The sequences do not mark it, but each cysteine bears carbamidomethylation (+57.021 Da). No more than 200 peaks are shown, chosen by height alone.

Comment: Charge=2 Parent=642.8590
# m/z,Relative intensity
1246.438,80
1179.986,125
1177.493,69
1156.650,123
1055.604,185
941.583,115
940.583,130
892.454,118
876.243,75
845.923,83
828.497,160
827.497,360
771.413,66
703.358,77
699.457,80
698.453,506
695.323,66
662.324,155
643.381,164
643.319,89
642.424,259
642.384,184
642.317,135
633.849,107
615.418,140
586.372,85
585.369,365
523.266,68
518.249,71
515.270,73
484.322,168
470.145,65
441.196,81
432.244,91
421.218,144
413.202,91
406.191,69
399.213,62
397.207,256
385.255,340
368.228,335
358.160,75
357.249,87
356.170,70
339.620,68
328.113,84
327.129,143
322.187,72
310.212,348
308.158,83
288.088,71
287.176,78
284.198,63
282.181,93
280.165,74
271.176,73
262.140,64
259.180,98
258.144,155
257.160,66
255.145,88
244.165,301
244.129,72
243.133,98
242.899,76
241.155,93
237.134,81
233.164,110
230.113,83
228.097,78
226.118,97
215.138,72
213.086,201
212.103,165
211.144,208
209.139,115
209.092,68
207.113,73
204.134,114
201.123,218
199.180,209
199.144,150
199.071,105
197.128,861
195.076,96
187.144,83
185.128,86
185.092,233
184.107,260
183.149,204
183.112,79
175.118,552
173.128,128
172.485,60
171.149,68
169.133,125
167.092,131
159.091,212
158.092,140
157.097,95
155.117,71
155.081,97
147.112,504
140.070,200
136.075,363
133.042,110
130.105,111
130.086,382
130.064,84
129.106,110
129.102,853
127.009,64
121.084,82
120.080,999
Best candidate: QTDLEITVPIR (almost certain)
PTMs: none | Chemical formula: C56H97N15O19 | Theoretical neutral mass: 1283.7085 Da | Protein match: Phosphoinositide 3-kinase adapter protein 1 (PIK3AP1, Q6ZUJ8) | Protein positions: 670-680 | Organism: Homo sapiens | Precursor neutral mass: 1283.703 Da | Order not shown by the fragments: P9-I10
Explained peaks:
y1-NH3	158.092
y1	175.118
b2-H2O	212.103
b2-NH3	213.086
b2	230.113
y2-NH3	271.176
internal VPI	310.212
b3-H2O	327.129
b3-NH3	328.113
internal DLE	358.160
y3-NH3	368.228
y3	385.255
b4-NH3	441.196
y4	484.322
y5	585.369
y5 isotope	586.372
prec-H2O++	633.849
y6	698.453
y6 isotope	699.457
y7	827.497
y7 isotope	828.497
y8	940.583
y8 isotope	941.583
y9	1055.604
y10	1156.650

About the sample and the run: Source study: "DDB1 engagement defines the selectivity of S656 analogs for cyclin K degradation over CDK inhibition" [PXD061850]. The sample is from Homo sapiens. The sample: strain: OCI-AML5; material: cells. The digestion used trypsin. MS/MS on Q Exactive HF, fragmentation by HCD.